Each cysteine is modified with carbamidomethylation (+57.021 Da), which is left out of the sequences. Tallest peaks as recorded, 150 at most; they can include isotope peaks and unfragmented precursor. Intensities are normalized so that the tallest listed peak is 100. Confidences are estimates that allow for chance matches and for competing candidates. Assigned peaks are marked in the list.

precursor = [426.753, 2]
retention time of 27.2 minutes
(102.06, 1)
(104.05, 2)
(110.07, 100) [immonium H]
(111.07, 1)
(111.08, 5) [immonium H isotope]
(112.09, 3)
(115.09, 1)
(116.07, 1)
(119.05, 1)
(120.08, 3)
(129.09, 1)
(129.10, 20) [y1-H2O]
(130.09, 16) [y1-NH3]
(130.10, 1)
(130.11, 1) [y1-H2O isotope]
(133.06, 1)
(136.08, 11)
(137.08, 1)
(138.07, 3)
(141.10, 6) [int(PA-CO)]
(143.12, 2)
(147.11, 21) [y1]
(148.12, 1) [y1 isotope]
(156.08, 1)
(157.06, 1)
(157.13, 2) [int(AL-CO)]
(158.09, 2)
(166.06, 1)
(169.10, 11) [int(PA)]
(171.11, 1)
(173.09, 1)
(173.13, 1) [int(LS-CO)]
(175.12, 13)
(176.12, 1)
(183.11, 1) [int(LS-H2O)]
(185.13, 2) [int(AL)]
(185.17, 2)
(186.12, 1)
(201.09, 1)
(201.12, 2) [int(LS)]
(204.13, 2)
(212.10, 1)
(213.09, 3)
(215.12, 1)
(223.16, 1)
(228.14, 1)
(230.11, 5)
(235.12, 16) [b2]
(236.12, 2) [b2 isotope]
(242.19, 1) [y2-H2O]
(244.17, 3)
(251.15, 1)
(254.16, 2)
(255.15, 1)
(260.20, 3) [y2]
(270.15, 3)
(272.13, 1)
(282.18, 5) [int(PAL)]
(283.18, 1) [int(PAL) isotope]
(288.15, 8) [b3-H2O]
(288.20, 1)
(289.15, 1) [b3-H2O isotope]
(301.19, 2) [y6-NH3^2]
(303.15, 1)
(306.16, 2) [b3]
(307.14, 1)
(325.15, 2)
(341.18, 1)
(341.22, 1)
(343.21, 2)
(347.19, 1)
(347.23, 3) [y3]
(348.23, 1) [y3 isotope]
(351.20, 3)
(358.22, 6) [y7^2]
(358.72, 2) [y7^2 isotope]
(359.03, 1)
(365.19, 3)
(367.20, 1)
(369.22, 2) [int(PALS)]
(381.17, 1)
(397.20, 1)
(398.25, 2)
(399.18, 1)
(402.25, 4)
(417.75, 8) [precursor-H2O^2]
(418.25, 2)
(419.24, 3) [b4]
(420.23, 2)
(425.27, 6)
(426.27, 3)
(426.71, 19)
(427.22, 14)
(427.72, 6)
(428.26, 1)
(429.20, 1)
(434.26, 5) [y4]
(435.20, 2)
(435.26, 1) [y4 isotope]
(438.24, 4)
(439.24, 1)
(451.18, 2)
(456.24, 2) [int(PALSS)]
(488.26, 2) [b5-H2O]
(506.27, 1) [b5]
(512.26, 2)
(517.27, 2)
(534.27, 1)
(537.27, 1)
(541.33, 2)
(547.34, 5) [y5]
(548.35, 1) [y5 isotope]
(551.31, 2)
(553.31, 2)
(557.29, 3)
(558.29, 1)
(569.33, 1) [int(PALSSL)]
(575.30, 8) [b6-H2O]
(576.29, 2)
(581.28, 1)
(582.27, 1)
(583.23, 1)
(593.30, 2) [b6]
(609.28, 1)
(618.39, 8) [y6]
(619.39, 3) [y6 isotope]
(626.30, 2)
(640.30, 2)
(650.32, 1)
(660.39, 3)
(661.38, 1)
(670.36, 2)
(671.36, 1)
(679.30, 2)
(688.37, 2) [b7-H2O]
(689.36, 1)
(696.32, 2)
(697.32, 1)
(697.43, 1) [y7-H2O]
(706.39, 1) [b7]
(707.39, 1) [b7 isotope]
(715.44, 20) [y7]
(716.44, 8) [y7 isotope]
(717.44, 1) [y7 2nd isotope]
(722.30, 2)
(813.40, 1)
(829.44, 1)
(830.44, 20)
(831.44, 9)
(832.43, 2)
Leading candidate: HPALSSLK (prob. 99%)
Mods: none | Molecular formula: C38H65N11O11 | Matched intensity: 57% | Cleavages seen: 7 of 7 | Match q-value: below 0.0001 | Source protein: Protein PNS1 (PNS1, Q5AB93) | Residues: 305-312 | Order not fixed by the main ion series: none

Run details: Source species: Candida albicans. Sample conditions: material: isolated mitochondria; extract: FASP trypsin digest. Proteins were proteolysed with trypsin. Spectra were acquired by HCD fragmentation; the instrument was LTQ Orbitrap Elite.